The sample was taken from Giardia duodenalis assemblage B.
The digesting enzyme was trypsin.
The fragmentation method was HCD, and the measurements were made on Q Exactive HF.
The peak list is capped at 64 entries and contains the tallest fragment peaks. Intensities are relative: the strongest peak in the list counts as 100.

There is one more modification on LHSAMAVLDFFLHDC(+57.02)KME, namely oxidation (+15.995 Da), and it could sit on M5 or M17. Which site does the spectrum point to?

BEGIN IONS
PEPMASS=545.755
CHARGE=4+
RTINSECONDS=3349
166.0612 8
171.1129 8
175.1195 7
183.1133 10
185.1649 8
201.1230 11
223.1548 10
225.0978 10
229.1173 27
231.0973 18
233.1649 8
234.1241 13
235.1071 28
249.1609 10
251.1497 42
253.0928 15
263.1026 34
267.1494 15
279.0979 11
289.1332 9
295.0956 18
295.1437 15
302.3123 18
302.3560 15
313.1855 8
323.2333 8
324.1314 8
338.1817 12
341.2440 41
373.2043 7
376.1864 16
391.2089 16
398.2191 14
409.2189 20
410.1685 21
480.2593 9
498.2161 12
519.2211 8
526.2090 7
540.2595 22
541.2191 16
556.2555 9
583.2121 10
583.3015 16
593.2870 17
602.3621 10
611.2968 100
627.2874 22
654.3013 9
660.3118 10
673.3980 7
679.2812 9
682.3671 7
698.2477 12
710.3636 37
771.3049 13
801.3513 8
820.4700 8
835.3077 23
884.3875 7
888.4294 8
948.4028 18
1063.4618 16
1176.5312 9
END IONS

Fits M17, not M5: b6 at 611.2968, b7 at 710.3636 and y6 at 835.3077. The peptide is LHSAMAVLDFFLHDC(+57.02)KM(+15.99)E, with the modification on M17.

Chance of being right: 0.99
Identified fragments: 223.1548 a2, 231.0973 y2-CH4SO, 251.1497 b2, 295.0956 y2, 338.1817 b3, 376.1864 LDF internal, 391.2089 b4-H2O, 398.2191 FLH internal, 409.2189 b4, 410.1685 DFF internal, 519.2211 y4-CH4SO, 526.2090 LHDC(+57.02) internal, 540.2595 b5, 541.2191 HDC(+57.02)K internal, 583.3015 a6, 593.2870 b6-H2O, 611.2968 b6, 679.2812 y10^2+, 682.3671 a7, 698.2477 y5, 710.3636 b7, 771.3049 y6-CH4SO, 835.3077 y6, 884.3875 y7-CH4SO